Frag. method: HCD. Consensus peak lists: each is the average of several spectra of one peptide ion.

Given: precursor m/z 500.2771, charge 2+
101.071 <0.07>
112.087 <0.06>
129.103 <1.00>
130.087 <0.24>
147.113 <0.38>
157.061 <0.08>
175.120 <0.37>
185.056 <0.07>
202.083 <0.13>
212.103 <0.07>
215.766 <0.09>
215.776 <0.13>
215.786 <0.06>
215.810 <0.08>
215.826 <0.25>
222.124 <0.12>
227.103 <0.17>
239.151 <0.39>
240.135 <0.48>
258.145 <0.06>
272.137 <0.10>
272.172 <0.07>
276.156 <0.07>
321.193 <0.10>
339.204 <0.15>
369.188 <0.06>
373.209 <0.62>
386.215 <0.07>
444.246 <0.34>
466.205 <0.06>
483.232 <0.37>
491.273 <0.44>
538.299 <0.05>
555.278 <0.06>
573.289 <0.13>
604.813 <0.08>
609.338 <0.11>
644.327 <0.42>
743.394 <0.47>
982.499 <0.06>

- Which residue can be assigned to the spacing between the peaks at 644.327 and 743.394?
  The gap amounts to 99.067; the matching residue is valine (V) at residue mass 99.068.

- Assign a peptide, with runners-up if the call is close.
  QKVAEAPEK [very strong, 99%]

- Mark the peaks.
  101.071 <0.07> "a1"
112.087 <0.06> "?"
129.103 <1.00> "y1-H2O"
130.087 <0.24> "y1-NH3"
147.113 <0.38> "y1"
157.061 <0.08> "?"
175.120 <0.37> "?"
185.056 <0.07> "?"
202.083 <0.13> "?"
212.103 <0.07> "?"
215.766 <0.09> "?"
215.776 <0.13> "?"
215.786 <0.06> "?"
215.810 <0.08> "?"
215.826 <0.25> "?"
222.124 <0.12> "?"
227.103 <0.17> "internal PE"
239.151 <0.39> "b2-H2O"
240.135 <0.48> "b2-NH3"
258.145 <0.06> "y2-H2O"
272.137 <0.10> "?"
272.172 <0.07> "?"
276.156 <0.07> "y2"
321.193 <0.10> "?"
339.204 <0.15> "b3-NH3"
369.188 <0.06> "?"
373.209 <0.62> "y3"
386.215 <0.07> "?"
444.246 <0.34> "y4"
466.205 <0.06> "?"
483.232 <0.37> "?"
491.273 <0.44> "p-H2O²⁺"
538.299 <0.05> "b5-H2O"
555.278 <0.06> "y5-H2O"
573.289 <0.13> "y5"
604.813 <0.08> "?"
609.338 <0.11> "b6-H2O"
644.327 <0.42> "y6"
743.394 <0.47> "y7"
982.499 <0.06> "?"

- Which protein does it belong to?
  Mechanosensitive channel MscK (mscK, P77338), residues 93 to 101.

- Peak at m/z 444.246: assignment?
  What appears at m/z 444.246 is y4, namely the last 4 residues (APEK), charge 1+.

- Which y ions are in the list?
  y1, y2, y3, y4, y5, y6 and y7.